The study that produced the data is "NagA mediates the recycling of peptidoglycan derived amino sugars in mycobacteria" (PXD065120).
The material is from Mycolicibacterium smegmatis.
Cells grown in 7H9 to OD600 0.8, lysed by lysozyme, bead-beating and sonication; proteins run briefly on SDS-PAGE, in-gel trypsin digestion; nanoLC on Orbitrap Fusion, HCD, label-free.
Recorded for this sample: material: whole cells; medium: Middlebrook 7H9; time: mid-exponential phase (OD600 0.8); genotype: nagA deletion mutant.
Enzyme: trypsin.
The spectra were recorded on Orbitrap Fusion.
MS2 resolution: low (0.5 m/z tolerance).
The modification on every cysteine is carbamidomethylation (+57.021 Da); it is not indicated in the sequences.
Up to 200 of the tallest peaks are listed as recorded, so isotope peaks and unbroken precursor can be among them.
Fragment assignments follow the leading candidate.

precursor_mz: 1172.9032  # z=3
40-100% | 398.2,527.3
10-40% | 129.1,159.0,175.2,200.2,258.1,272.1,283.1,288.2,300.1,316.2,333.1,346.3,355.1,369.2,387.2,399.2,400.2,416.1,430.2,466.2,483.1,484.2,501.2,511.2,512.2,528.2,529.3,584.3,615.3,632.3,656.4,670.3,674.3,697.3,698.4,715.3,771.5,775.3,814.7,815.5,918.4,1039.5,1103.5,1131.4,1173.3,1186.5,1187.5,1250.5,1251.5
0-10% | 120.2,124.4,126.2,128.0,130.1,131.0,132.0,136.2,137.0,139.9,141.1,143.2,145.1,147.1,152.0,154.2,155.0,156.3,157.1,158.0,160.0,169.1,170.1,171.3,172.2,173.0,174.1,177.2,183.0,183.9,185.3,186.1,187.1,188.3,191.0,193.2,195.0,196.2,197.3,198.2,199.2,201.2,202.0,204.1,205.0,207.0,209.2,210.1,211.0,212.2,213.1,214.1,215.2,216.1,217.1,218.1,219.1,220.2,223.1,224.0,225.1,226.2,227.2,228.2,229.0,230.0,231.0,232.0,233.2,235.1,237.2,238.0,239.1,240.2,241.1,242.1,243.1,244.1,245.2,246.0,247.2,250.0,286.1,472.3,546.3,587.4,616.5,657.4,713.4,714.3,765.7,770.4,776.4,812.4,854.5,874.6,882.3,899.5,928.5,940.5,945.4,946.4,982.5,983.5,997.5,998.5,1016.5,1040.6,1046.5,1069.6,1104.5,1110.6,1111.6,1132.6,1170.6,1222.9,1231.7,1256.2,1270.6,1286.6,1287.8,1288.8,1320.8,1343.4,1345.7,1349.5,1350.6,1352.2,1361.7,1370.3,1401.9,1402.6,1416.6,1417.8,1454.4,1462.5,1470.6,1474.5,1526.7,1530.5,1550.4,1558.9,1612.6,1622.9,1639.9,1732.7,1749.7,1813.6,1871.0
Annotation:
y1+ 175.2
y3+ 333.1
y4+ 430.2
y5+ 527.3
y6+ 656.4
y7+ 771.5
y8+ 918.4
y9+ 1046.5
y10+ 1103.5
y11+ 1250.5
y12+ 1349.5
y24++ 1287.8
y25++ 1352.2
y26++ 1401.9
b4+ 416.1
b6+ 715.3
b8++ 472.3
y3-NH3+ 316.2
b2-H2O+ 169.1
b3-H2O+ 283.1
b4-H2O+ 398.2
b5-H2O+ 511.2
b6-H2O+ 697.3
b9-NH3+ 1039.5
a5+ 501.2
imm W 159.0
y5+ M+1 528.2
y6+ M+1 657.4
b9-NH3+ M+1 1040.6
y10+ M+1 1104.5
y11+ M+1 1251.5
Candidate sequences: {"EGNDLWVELADANVLKDTALVFGQM(+15.99)DEPPGTR": 0.90}
Mods: oxidation on M25
Formula: C153H238N40O53S
Calculated monoisotopic mass: 3515.6879 Da
Precursor error: -0.0 ppm
Bonds covered: 15 of 31
From protein: ATP synthase subunit beta (atpD, A0R200)
Residues: 196-227